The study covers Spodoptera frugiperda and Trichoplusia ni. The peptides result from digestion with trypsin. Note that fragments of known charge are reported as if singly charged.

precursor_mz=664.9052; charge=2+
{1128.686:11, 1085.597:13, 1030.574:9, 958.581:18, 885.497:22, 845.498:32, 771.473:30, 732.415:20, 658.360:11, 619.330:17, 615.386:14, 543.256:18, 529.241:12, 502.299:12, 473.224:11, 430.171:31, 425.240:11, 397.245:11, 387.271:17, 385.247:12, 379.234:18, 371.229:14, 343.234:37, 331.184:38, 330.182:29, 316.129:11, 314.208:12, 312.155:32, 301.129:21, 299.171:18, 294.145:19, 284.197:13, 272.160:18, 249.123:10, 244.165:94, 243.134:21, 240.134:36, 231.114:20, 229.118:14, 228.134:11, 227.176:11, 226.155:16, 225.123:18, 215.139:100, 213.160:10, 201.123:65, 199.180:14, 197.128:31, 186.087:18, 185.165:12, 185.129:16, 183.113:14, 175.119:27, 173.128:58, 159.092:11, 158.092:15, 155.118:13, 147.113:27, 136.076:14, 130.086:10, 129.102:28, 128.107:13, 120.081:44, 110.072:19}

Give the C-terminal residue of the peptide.
Lysine, written K.

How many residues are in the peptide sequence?
It contains 12 residues.

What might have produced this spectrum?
{"VTGLIILTEELK": "almost certain, 99%"}

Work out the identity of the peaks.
[(201.123, "b_2"), (173.128, "a_2"), (343.234, "a_4"), (240.134, "b_3-H2O"), (845.498, "y_7"), (129.102, "y_1-H2O"), (147.113, "y_1"), (732.415, "y_6"), (272.160, "int TGL"), (958.581, "y_8"), (619.330, "y_5"), (371.229, "b_4"), (183.113, "b_2-H2O"), (284.197, "int GLI"), (385.247, "int TGLI"), (473.224, "int LTEE"), (1128.686, "y_10"), (130.086, "y_1-NH3")]

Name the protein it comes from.
Girdin (LOC118276174, A0A9R0EQC8, Spodoptera frugiperda), residues 600 to 611 (shared; other genes: 2).

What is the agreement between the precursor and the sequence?
From the calculated m/z, 664.9054, an error of -0.3 ppm follows.